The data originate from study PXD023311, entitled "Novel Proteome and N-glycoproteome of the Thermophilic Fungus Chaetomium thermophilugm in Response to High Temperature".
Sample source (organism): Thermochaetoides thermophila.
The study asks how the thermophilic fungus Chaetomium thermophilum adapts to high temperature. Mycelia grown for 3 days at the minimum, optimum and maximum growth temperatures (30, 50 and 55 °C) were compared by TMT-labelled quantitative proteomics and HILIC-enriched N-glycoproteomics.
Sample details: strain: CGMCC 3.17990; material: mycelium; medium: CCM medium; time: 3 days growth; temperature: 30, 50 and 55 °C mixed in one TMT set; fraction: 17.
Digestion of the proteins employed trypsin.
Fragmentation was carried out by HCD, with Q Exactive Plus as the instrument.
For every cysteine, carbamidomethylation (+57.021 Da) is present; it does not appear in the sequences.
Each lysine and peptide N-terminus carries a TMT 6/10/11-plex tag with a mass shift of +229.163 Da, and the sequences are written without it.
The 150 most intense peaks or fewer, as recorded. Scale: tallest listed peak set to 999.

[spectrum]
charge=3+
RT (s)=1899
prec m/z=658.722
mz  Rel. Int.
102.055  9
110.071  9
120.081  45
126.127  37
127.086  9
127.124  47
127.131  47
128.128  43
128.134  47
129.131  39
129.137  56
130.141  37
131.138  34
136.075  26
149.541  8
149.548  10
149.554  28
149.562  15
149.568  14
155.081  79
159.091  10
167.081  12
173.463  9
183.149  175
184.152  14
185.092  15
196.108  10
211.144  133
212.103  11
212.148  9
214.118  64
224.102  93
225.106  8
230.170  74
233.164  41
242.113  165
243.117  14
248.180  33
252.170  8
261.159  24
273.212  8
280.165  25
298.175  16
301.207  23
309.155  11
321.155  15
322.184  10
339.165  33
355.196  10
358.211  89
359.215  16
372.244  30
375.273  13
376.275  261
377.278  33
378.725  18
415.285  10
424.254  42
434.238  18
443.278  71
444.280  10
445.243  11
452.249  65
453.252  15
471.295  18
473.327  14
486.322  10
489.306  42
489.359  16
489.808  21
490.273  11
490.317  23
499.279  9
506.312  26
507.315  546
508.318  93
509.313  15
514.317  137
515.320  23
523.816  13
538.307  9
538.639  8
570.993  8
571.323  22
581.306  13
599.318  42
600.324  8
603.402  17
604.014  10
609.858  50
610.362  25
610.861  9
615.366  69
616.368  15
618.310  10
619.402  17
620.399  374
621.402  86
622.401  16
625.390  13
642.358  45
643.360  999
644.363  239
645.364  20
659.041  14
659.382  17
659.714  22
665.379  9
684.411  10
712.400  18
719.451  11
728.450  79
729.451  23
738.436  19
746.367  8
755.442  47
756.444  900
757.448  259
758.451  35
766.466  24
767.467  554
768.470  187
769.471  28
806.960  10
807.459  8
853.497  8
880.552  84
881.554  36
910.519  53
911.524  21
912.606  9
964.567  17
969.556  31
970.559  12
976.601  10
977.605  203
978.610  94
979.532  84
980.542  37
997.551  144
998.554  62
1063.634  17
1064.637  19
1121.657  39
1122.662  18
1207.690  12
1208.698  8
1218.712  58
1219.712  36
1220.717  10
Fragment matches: b5 (643.360), b6 (756.444), y4 (767.467), y2 (507.315), y3 (620.399), y1 (376.275), b6 13C (757.448), b5 13C (644.363), y6 (977.605), y4 13C (768.470), int. IP-CO (183.149), int. PGS (242.113), b9 (997.551), b4 (514.317), int. IP (211.144), y6 13C (978.610), y2 13C (508.318), int. PGS-H2O (224.102), int. PIF (358.211), y3 13C (621.402), b9-H2O (979.532), y5 (880.552), a6 (728.450), int. PG (155.081), whole tag (230.170), b3 (443.278), a5 (615.366), int. PGSPI (452.249), int. AAA (214.118), b9 13C (998.554), y9 (1218.712), reporter ion (129.137), b8 (910.519), y9²⁺ (609.858), reporter ion (127.131), reporter ion (128.134), reporter ion (127.124), immonium F (120.081), reporter ion (128.128), int. PGSPIF (599.318), y6²⁺ (489.306), int. IF-CO (233.164), y8 (1121.657), reporter ion (129.131), reporter ion (126.127), reporter ion (130.141), b9-H2O 13C (980.542), y5 13C (881.554), y9 13C (1219.712), b6 13C2 (758.451), reporter ion (131.138), int. PGSP (339.165), y1 13C (377.278), a9 (969.556), b2 (372.244), y4 13C2 (769.471), y9²⁺ 13C (610.362), int. SPI-H2O (280.165), int. IF (261.159), b1 (301.207), a6 13C (729.451), b4 13C (515.320), y6²⁺ 13C (489.808), b8 13C (911.524), b5 13C2 (645.364), b6-H2O (738.436), y7 (1064.637), y8 13C (1122.662), int. PIFI (471.295), int. PIF 13C (359.215), y3 13C2 (622.401), int. SPI (298.175), a5 13C (616.368), int. PGSPI 13C (453.252), int. SP (185.092), int. IP-CO 13C (184.152), int. PGS 13C (243.117), y7-H2O²⁺ (523.816), b11 (1207.690), int. SP-H2O (167.081), a9 13C (970.559), int. SPIF (445.243), b3 13C (444.280), y9 13C2 (1220.717), a4 (486.322), a3 (415.285), int. IPGS (355.196), y9²⁺ 13C2 (610.861), int. IP 13C (212.148), int. PG-CO (127.086), immonium E (102.055), int. PGS-H2O 13C (225.106), int. PGSPIF 13C (600.324), a1 (273.212), b11 13C (1208.698), b7 (853.497)
Peptide matches:
1) AAAAEIPGSPIFIMK, high, 99%
Modified residues: only the fixed ones
Monoisotopic mass: 1973.1426 Da
Explained intensity: 90%
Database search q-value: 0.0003
Protein: Acetyl-CoA carboxylase-like protein (CTHT_0021690, G0S3L5)
Neutral mass: 1973.144 Da